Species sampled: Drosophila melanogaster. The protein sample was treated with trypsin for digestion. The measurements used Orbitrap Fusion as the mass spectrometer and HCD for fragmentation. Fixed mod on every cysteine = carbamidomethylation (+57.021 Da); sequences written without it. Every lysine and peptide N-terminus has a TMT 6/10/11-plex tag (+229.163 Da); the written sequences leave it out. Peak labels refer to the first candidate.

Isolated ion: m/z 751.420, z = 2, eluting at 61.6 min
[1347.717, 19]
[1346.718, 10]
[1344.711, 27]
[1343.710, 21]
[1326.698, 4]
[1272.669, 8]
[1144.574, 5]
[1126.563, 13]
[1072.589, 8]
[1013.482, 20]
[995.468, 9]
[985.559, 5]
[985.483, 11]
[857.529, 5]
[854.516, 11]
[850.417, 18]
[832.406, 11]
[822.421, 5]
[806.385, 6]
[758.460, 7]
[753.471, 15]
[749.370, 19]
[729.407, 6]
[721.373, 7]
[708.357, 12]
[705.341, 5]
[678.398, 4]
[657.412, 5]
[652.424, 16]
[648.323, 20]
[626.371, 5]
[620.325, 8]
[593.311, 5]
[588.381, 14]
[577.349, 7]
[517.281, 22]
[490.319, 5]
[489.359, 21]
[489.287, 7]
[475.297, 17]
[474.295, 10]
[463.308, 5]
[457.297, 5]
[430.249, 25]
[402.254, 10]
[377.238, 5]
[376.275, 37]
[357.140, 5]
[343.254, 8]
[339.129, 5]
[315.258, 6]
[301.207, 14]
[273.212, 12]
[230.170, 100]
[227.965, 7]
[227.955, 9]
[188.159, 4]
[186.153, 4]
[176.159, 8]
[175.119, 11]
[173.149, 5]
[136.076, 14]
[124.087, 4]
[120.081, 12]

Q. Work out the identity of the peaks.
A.
y1 376.28
y2 489.36
y3 652.42
y4 753.47
y4(2+) 377.24
y5 854.52
y6 985.56
y7 1072.59
b1 301.21
b2 430.25
b3 517.28
b4 648.32
b5 749.37
b6 850.42
b7 1013.48
b8 1126.56
b6-H2O 832.41
b7-H2O 995.47
a1 273.21
a2 402.25
a3 489.29
a4 620.33
a5 721.37
a6 822.42
a7 985.48
Imm-Y 136.08
intact tag 230.17

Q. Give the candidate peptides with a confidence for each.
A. AESMTTYLK
Probability correct: 0.99

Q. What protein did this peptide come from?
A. MIP03875p (nw, C3KGN2), residues 68 to 76.

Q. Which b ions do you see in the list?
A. b1, b2, b3, b4, b5, b6, b7 and b8.

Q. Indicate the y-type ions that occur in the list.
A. y1, y2, y3, y4, y5, y6 and y7.

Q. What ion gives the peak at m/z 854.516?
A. mz=854.516; ion=y5; description=the last 5 residues (TTYLK), charge 1+